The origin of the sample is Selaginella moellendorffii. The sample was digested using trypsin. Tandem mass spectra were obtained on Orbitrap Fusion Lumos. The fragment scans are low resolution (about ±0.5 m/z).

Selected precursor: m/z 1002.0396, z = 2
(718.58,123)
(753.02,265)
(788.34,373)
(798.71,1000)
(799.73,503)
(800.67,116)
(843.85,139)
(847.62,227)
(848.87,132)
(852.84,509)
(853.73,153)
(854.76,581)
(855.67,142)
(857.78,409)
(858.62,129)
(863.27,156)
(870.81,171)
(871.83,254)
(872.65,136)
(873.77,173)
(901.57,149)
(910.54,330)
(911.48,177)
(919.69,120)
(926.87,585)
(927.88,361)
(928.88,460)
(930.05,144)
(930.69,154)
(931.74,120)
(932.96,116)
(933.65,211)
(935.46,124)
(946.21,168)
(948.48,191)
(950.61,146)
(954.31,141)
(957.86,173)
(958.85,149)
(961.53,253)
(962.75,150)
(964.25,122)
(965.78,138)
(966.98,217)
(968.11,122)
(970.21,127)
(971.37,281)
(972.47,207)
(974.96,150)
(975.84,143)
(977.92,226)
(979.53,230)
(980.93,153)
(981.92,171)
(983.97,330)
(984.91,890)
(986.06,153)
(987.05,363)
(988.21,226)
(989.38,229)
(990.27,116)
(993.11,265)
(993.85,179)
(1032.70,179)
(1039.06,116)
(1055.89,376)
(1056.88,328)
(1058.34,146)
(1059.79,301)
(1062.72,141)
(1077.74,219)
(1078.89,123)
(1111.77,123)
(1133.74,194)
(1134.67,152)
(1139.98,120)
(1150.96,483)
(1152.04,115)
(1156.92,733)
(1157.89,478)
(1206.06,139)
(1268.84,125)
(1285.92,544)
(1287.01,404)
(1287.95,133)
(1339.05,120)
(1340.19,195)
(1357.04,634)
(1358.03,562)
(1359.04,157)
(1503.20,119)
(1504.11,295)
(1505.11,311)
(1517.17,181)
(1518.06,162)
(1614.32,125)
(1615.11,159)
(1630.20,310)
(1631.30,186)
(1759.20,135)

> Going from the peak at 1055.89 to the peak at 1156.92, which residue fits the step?
Observed 101.03, residue mass 101.05, matched to threonine (T).

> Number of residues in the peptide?
18 residues.

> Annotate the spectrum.
y7 798.71, y10 1156.92, y12 1357.04, y8 926.87, y12 iso1 1358.03, y11 1285.92, y15++ 852.84, y7 iso1 799.73, y10 iso1 1157.89, y11 iso1 1287.01, y9 1055.89, y14++ 788.34, y8 iso1 927.88, y13 iso1 1505.11, b15 1630.20, y13 1504.11, b8 847.62, b10 1077.74, y17++ 966.98, b15 iso1 1631.30, b9-H2O 930.69, b10 iso1 1078.89, b7 718.58

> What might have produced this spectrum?
ALDEAFAETEKPTLIQVK (0.99)

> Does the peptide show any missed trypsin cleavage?
None present.

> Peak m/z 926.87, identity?
Peak at m/z 926.87, assigned y8: the last 8 residues (KPTLIQVK), charge 1+.

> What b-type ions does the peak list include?
b7, b8, b10 and b15.

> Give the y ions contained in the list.
y7, y8, y9, y10, y11, y12, y13, y14, y15 and y17.